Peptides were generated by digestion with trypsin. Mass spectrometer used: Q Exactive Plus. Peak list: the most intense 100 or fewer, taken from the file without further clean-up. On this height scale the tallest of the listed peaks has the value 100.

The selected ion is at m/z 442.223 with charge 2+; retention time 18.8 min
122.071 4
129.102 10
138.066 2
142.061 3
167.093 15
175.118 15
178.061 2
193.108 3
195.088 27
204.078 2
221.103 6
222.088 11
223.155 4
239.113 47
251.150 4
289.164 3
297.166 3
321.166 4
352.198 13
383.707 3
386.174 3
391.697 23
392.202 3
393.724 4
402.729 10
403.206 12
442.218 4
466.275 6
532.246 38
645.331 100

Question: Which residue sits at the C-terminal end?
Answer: R (arginine).

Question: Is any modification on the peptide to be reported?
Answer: Modifications to report: none.

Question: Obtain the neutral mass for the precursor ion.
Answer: 882.431 Da, where the mass equals 2 times (m/z − 1.00728).

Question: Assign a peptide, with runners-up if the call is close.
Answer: THLENNR, probability 0.99

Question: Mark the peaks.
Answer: 175.12: y1; 289.16: y2; 403.21: y3; 532.25: y4; 645.33: y5; 391.70: y6^2; 239.11: b2; 352.20: b3; 386.17: y3-NH3; 221.10: b2-H2O; 223.16: int. HL-CO; 251.15: int. HL; 392.20: y6^2 13C

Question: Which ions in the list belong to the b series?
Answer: b2 and b3.

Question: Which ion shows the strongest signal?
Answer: The ion observed at m/z 645.331 is y5. It represents the last 5 residues (LENNR), charge 1+.

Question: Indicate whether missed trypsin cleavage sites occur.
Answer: Zero.

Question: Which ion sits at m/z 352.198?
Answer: Assignment for m/z 352.198: b3, i.e. the first 3 residues (THL), charge 1+.